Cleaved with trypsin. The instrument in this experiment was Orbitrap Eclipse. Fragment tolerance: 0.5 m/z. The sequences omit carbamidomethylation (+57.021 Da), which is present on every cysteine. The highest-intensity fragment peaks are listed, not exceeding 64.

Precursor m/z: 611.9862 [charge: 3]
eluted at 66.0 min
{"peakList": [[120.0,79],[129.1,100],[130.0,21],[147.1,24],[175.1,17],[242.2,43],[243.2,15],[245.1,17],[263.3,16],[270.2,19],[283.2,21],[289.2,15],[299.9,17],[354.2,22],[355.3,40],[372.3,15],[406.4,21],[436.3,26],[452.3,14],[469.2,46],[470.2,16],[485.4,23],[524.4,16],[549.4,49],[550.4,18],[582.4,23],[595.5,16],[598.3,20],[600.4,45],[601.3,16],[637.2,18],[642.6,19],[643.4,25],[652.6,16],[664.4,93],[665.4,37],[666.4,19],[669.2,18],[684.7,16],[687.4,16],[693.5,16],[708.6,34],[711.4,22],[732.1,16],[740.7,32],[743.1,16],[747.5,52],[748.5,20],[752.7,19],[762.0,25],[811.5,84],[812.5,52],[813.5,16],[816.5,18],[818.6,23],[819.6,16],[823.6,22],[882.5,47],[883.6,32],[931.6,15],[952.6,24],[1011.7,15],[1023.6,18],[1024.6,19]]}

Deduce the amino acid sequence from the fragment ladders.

The precursor is at m/z 611.9862, its charge is 3+, and its neutral mass is 1832.937 Da.

Here is the y series, read from the C-terminus and starting from water plus a proton (19.018):
y1 147.1: +128.1 = K/Q
y3 289.2: +142.1 = possibly A + A
y4 436.3: +147.1 = possibly F, or M(+15.99)
y5 549.4: +113.1 = L/I
y6 664.4: +115.0 = D
y7 811.5: +147.1 = F
y8 882.5: +71.0 = A
y9 1011.7: +129.2 = E
End of the y ladder to MH+: 822.2 = a gap, not read here

From a start of one proton (1.007), the b ions read from the N-terminal end:
b2 242.2: +241.2 = perhaps K/Q + L/I (order unknown)
b3 355.3: +113.1 = L/I
b(n) 708.6: +353.3 = a gap, not read here
b(n) 823.6: +115.0 = D
b(n) 952.6: +129.0 = E
b(n) 1023.6: +71.0 = A

Partial sequence: <241.2>L<353.3>DEAFDL<147.1><142.1>(K/Q). Any L could be I.

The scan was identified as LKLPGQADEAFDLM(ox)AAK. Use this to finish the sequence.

The gap of 241.2 is LK, calculated 241.179.
The gap of 353.3 is PGQA, calculated 353.170.
The gap of 147.1 is M(ox), calculated 147.035.
The gap of 142.1 is AA, calculated 142.074.
Its calculated mass is 1832.934 Da, and the precursor gives 1832.937.

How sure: 0.99
Fragment matches: 120.0 (Imm-F); 129.1 (y1-H2O); 147.1 (y1); 242.2 (b2); 289.2 (y3); 355.3 (b3); 406.4 (y7^2); 436.3 (y4); 549.4 (y5); 550.4 (y5 13C); 643.4 (b12^2); 664.4 (y6); 665.4 (y6 13C); 708.6 (b7); 740.7 (y14^2); 811.5 (y7); 812.5 (y7 13C); 823.6 (b8); 882.5 (y8); 883.6 (y8 13C); 952.6 (b9); 1011.7 (y9); 1023.6 (b10)